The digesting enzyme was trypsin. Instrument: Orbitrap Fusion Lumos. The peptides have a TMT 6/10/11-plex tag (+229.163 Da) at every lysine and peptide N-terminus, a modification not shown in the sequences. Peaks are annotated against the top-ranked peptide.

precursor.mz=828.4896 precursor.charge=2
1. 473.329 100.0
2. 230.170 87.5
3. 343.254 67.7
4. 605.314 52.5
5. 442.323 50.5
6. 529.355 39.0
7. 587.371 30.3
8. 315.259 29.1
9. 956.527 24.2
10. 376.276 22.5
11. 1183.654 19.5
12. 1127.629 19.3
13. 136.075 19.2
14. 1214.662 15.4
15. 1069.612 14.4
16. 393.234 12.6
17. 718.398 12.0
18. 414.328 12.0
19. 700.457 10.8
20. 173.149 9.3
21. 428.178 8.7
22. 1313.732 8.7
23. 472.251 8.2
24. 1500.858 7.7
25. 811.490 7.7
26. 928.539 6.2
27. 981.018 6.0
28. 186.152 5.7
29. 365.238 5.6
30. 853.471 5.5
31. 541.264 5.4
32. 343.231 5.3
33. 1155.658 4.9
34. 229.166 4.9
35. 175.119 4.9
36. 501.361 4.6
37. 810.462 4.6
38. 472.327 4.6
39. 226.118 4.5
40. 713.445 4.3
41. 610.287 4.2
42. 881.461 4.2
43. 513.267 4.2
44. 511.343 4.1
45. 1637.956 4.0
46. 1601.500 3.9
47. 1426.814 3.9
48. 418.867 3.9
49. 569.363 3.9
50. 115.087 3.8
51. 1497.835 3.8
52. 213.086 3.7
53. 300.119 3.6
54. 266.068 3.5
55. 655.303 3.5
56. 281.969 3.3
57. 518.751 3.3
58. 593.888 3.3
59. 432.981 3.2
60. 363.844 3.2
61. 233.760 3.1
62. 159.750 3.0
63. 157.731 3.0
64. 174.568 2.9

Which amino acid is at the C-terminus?
Lysine (K)

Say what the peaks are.
m/z 376.276: y1
m/z 473.329: y2
m/z 587.371: y3
m/z 700.457: y4
m/z 1127.629: y8
m/z 1214.662: y9
m/z 1313.732: y10
m/z 343.254: b1
m/z 442.323: b2
m/z 529.355: b3
m/z 713.445: b5
m/z 956.527: b7
m/z 1069.612: b8
m/z 1183.654: b9
m/z 569.363: y3-H2O
m/z 811.490: y5-NH3
m/z 511.343: b3-H2O
m/z 810.462: b6-H2O
m/z 315.259: a1
m/z 414.328: a2
m/z 501.361: a3
m/z 1155.658: a9
m/z 300.119: int PSD
m/z 428.178: int PSDQ
m/z 541.264: int PSDQI
m/z 655.303: int PSDQIN
m/z 230.170: whole tag

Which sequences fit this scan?
LVSPSDQINPK [0.99]

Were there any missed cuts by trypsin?
Zero missed sites.

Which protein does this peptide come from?
protein-tyrosine-phosphatase (PTPN14, A0A8C0M9B7), residues 568 to 578; it is shared, with other genes numbering 3.

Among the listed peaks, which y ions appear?
y1, y2, y3, y4, y8, y9 and y10.